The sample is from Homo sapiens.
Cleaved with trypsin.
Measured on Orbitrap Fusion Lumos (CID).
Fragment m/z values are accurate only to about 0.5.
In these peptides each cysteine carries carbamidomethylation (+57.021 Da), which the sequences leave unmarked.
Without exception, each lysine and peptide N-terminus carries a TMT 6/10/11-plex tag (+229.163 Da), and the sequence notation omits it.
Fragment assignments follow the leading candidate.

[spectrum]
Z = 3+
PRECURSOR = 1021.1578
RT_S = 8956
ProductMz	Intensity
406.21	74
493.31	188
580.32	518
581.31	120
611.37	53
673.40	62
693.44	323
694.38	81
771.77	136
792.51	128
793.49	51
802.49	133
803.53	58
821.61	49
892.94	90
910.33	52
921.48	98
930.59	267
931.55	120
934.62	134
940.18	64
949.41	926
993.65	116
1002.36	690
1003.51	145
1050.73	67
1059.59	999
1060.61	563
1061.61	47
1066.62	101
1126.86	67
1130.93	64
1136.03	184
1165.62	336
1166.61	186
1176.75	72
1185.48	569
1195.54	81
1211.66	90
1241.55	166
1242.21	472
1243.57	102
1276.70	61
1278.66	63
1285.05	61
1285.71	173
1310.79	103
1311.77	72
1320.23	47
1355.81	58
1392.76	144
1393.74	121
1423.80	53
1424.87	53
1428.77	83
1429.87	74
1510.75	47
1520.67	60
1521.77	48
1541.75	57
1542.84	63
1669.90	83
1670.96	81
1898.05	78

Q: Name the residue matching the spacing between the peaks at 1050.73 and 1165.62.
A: The gap comes to 114.89. The residue that fits is aspartate (D), residue mass 115.03.

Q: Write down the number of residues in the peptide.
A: Number of residues: 27.

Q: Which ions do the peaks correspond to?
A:
| m/z | ion |
|---|---|
| 406.21 | y3 |
| 493.31 | y4 |
| 580.32 | y5 |
| 693.44 | y6 |
| 792.51 | y7 |
| 921.48 | y8 |
| 1050.73 | y9 |
| 1165.62 | y10 |
| 1278.66 | y11 |
| 1392.76 | y12 |
| 1520.67 | y13 |
| 910.33 | y16++ |
| 1002.36 | y18++ |
| 1066.62 | y19++ |
| 1130.93 | y21++ |
| 1195.54 | y22++ |
| 673.40 | b5 |
| 802.49 | b6 |
| 930.59 | b8 |
| 1059.59 | b9 |
| 1243.57 | b11 |
| 1428.77 | b13 |
| 1541.75 | b14 |
| 771.77 | b14++ |
| 1669.90 | b15 |
| 892.94 | b16++ |
| 949.41 | b17++ |
| 1136.03 | b20++ |
| 1185.48 | b21++ |
| 1241.55 | b22++ |
| 940.18 | b17-H2O++ |
| 1126.86 | b20-H2O++ |
| 581.31 | y5 M+1 |
| 694.38 | y6 M+1 |
| 793.49 | y7 M+1 |
| 803.53 | b6 M+1 |
| 931.55 | b8 M+1 |
| 1060.61 | b9 M+1 |
| 1166.61 | y10 M+1 |
| 1393.74 | y12 M+1 |
| 1429.87 | b13 M+1 |
| 1521.77 | y13 M+1 |
| 1542.84 | b14 M+1 |
| 1670.96 | b15 M+1 |

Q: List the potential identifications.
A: TGDGLEGAEPSGQLQNIDEEVISSACR (prob. 0.99)

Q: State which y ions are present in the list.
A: y3, y4, y5, y6, y7, y8, y9, y10, y11, y12, y13, y16, y18, y19, y21 and y22.

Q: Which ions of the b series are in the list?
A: b5, b6, b8, b9, b11, b13, b14, b15, b16, b17, b20, b21 and b22.

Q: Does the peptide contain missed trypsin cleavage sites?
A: There are none.

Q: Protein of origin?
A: DNA-binding protein RFX7 (RFX7, Q2KHR2), residues 198 to 224.